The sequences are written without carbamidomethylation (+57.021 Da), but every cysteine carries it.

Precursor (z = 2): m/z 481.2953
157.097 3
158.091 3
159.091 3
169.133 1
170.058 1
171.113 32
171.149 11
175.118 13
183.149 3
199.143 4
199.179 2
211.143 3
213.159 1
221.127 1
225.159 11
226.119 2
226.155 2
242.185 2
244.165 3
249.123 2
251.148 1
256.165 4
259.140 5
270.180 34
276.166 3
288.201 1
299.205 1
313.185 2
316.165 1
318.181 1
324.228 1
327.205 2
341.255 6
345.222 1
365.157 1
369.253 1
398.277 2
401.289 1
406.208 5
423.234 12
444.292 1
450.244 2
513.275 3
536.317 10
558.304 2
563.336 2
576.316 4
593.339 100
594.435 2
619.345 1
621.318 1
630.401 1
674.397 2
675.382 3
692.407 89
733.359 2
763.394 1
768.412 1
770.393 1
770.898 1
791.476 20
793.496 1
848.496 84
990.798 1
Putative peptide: IGVVGLFTR
Reliability: confident, 99%
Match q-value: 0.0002
Order not fixed by the main ion series: none
Peak annotations:
- 175.118: y1
- 276.166: y2
- 423.234: y3
- 536.317: y4
- 593.339: y5
- 692.407: y6
- 791.476: y7
- 848.496: y8
- 171.113: b2
- 270.180: b3
- 158.091: y1-NH3
- 259.140: y2-NH3
- 406.208: y3-NH3
- 576.316: y5-NH3
- 674.397: y6-H2O
- 675.382: y6-NH3
- 242.185: a3
- 157.097: internal GV
- 171.149: internal VV-CO
- 199.143: internal VV
- 221.127: internal FT-CO
- 249.123: internal FT
- 256.165: internal GVV
- 313.185: internal GVVG
- 318.181: internal GLF

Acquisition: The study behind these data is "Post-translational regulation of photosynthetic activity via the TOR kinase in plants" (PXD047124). Organism: Nicotiana benthamiana. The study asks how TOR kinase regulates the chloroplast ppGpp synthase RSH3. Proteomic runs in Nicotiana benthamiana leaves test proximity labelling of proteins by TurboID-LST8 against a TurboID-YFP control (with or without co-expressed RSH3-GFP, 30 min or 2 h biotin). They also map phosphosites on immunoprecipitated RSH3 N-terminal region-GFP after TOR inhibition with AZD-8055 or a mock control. The sample: material: leaf; treatment: biotin labelling; time: 30 min; extract: streptavidin enrichment of biotinylated proteins. Proteins were digested with trypsin. How were the spectra acquired? On Q Exactive, using HCD.